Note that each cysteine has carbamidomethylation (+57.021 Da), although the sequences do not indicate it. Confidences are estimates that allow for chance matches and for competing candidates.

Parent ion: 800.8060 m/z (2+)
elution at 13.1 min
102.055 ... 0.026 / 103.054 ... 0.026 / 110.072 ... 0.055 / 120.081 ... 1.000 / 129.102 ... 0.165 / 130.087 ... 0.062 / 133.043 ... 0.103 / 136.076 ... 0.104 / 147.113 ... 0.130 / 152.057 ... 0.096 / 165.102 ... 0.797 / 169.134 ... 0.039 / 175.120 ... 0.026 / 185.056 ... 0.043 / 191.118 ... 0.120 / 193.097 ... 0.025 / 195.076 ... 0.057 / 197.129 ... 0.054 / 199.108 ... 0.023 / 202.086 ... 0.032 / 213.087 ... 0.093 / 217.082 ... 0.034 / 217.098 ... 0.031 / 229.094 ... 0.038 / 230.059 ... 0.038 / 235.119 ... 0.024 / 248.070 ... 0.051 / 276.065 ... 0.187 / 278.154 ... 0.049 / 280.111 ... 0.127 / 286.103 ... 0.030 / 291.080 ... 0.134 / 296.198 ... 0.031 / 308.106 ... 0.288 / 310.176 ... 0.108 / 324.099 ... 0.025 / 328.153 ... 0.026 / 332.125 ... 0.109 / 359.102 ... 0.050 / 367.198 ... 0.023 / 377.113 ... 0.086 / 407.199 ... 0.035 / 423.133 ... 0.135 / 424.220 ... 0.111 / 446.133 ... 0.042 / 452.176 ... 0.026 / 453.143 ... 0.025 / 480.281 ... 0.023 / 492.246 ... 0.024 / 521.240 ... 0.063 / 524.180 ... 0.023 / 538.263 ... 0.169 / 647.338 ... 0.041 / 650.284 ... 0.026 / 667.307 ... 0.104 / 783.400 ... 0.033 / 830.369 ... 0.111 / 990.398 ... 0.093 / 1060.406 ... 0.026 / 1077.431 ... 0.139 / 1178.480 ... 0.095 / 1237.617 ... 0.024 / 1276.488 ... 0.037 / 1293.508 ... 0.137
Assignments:
immonium E: 102.055
immonium F: 120.081
y1-18: 129.102
y1-17: 130.087
immonium C(cam): 133.043
immonium Y: 136.076
y1: 147.113
internal DT: 217.082
internal NN: 229.094
internal SC-18: 230.059
internal SC: 248.070
internal CD: 276.065
a2: 280.111
b2: 308.106
y2: 310.176
internal CY: 324.099
internal CDT-18: 359.102
internal CDT: 377.113
b3: 423.133
y3: 424.220
internal CYE: 453.143
y4-17: 521.240
b4: 524.180
y4: 538.263
y5-17: 650.284
y5: 667.307
y6: 830.369
y7: 990.398
y8-17: 1060.406
y8: 1077.431
y9: 1178.480
y10-17: 1276.488
y10: 1293.508
Peptide call: FCDTSCYENNYK
Confidence in the match: firm, 99%
Runners-up: n/a
Molecular formula: C67H93N17O25S2
Precursor mass error: +0.3 ppm
Backbone bonds with an ion: 10 of 11
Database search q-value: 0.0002
Protein: Methionine aminopeptidase 1 (MAP1, Q01662)
Residues: 49-60
Measured neutral mass: 1599.597 Da
Termini: one end was not made by the enzyme
Order taken from the database: F1-C2

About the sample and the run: Material from Saccharomyces cerevisiae was analysed. Yeast grown in YPD to OD600 1.0; bead-beater lysis; anti-FLAG or IgG bead pull-down of tagged bait; on-bead reduction, alkylation, trypsin digestion; C18 desalting; nanoLC (PepMap C18, 70 min gradient) on Q Exactive HF, DDA; Proteome Discoverer search with phosphosites. Sample details: material: affinity-purified protein complexes from cell lysate; medium: YPD rich medium; time: grown to OD600 1.0; extract: anti-FLAG or IgG bead affinity purification, on-bead trypsin digest. The protease here was trypsin. Mass spectrometer: Q Exactive HF. Fragmentation method: HCD.